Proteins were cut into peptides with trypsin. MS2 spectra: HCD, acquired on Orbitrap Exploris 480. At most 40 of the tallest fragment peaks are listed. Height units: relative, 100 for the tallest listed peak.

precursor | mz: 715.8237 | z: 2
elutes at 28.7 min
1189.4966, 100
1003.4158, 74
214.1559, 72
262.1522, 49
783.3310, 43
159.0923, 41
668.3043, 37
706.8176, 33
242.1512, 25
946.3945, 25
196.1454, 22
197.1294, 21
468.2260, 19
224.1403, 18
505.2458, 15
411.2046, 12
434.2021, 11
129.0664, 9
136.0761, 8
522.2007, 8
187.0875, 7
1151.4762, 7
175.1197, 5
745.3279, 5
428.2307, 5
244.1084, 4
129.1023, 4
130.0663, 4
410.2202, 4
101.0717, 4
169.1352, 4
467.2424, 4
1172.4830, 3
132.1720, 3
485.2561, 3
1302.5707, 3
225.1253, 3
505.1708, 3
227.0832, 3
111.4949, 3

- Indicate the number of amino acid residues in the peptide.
  Number of residues: 12.

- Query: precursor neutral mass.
  Evaluating 2 × (m/z − 1.00728) gives 1429.633 Da.

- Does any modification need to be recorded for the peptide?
  Nope.

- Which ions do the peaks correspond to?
  175.1197: y1
262.1522: y2
434.2021: y4
668.3043: y6
783.3310: y7
946.3945: y8
1003.4158: y9
1189.4966: y10
1302.5707: y11
242.1512: b2
428.2307: b3
485.2561: b4
224.1403: b2-H2O
225.1253: b2-NH3
410.2202: b3-H2O
411.2046: b3-NH3
467.2424: b4-H2O
468.2260: b4-NH3
745.3279: b6-H2O
1151.4762: b10-H2O
101.0717: a1
214.1559: a2
706.8176: p-H2O^2
129.0664: int AG
244.1084: int WG
522.2007: int WGYD
136.0761: imm. Y
159.0923: imm. W

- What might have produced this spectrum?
  1. QIWGYDYAGDSR (confidence 99%)

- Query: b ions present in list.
  b2, b3 and b4.

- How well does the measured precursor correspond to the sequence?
  m/z (calc) = 715.8204; error = +4.6 ppm.

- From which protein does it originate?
  Stage 0 sporulation protein A homolog (GFC01_13040, A0A6N7ISQ8, Desulfofundulus thermobenzoicus), residues 188 to 199 (shared; other genes: 1).